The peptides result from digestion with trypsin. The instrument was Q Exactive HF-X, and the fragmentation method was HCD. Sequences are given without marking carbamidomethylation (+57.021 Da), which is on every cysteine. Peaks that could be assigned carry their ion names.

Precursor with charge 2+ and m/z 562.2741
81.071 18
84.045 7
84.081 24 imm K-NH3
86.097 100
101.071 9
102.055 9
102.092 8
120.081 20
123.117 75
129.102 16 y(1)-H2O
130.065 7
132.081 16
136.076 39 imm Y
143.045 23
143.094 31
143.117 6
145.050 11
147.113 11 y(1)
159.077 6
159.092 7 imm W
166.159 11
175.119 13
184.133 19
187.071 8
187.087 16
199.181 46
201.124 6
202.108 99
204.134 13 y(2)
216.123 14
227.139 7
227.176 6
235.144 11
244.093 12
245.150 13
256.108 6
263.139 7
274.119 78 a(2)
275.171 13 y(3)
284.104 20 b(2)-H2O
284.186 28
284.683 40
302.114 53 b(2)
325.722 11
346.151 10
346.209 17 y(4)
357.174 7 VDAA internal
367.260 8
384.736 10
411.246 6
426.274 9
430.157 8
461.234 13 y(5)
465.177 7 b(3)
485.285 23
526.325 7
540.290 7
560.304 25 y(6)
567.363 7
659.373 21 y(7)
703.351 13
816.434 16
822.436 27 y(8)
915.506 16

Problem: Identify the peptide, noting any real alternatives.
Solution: DWYVVDAAGK, probability 99%
Apparently also in the isolation window: LIGEQDIVLYEHVR/3 at m/z 561.97, with y(1) at 175.119, b(2) at 227.176, y(3) at 411.246, y(4) at 540.290, y(5) at 703.351, y(6) at 816.434, y(7) at 915.506